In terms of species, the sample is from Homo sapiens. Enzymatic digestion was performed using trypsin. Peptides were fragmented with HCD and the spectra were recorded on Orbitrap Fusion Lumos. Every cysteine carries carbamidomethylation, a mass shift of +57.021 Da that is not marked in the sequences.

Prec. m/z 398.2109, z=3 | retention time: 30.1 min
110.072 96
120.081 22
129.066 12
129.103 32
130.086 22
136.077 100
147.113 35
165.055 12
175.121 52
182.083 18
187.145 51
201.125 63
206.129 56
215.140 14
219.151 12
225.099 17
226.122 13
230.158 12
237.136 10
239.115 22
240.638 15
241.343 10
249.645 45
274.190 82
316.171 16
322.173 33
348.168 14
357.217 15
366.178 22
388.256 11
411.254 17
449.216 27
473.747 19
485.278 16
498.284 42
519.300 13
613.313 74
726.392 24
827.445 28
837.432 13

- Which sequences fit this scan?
  DLHTLDSHVR, 99%

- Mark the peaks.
  H immonium at 110.072, y1 at 175.121, TL-CO internal at 187.145, a2 at 201.125, y3++ at 206.129, TL internal at 215.140, SH internal at 225.099, HV internal at 237.136, HT internal at 239.115, y4-H2O++ at 240.638, y4++ at 249.645, y2 at 274.190, y8+++ at 322.173, b3-H2O at 348.168, b3 at 366.178, y3 at 411.254, b4-H2O at 449.216, y8-H2O++ at 473.747, y4 at 498.284, y5 at 613.313, y6 at 726.392, y7 at 827.445